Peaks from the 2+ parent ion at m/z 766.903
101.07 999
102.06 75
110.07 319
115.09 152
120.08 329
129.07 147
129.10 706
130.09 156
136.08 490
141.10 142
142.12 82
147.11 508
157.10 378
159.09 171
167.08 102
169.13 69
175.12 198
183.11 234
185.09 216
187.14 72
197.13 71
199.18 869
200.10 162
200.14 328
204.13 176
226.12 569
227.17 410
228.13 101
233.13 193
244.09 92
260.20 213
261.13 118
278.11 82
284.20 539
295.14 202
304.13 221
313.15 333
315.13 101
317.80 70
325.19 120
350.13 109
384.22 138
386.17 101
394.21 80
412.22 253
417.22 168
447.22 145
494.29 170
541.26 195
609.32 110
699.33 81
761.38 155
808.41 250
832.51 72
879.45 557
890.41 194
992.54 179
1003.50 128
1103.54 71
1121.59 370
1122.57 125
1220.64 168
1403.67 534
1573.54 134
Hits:
1. IIGVM(+15.99)IESNINEGK, probability 99%
Matched intensity: 30%
Bonds covered: 8 of 13
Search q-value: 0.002
Source protein: Phospho-2-dehydro-3-deoxyheptonate aldolase (DASC09_006180, A0AAV5QEW4)
Stretches of unproven order: V4-M5, S8-I10, N11-E12
Fragment matches:
ion	m/z
E immonium	102.06
y1-H2O+	129.10
y1-NH3+	130.09
y1+	147.11
a2+	199.18
y2+	204.13
b2+	227.17
b3+	284.20
int. GVM(+15.99)	304.13
int. IGVM(+15.99)	417.22
y4+	447.22
y7+	761.38
y8+	890.41
y9+	1003.50

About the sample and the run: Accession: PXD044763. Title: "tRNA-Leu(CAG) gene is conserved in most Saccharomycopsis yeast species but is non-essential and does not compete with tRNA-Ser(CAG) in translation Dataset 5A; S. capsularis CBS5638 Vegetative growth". The origin of the sample is Saccharomycopsis capsularis. Cells scraped from YPD agar; Preomics iST lysis, LysC/trypsin digestion, with or without iST column fractionation; C18 nanoLC (60 or 180 min gradient) on Q Exactive, data-dependent top-12 HCD. Sample details: strain: CBS5638; material: cells; time: 3 days (vegetative growth); medium: YPD agar. Peptides were produced with trypsin as the protease. Acquisition instrument: Q Exactive. Processing: isotope clusters collapsed and converted to charge 1; other peaks left as measured.